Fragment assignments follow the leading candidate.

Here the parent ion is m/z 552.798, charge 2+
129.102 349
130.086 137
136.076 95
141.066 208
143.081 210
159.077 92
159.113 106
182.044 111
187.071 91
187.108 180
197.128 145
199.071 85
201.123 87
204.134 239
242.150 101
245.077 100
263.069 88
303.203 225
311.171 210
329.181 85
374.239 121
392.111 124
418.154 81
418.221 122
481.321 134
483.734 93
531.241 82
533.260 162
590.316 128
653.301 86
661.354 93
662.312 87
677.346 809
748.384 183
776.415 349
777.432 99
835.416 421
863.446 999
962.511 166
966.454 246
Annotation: 374.239 (y3+); 590.316 (y5+); 677.346 (y6+); 776.415 (y7+); 863.446 (y8+); 962.511 (y9+); 143.081 (b2+); 242.150 (b3+); 329.181 (b4+); 129.102 (y1-H2O+); 130.086 (y1-NH3+); 311.171 (b4-H2O+); 159.113 (internal VS-CO); 187.108 (internal VS); 418.154 (internal STDN)
Best candidate: AAVSVSTDNIK
Chance of being right: 0.99
Mods: none; Chemical formula: C46H81N13O18; Theoretical neutral mass: 1103.5823 Da; Intensity explained: 54%; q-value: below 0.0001; Observed mass: 1103.581 Da

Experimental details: Peptides were produced with trypsin as the protease. Mass spectrometer: Orbitrap Fusion Lumos. Fragmentation method: HCD.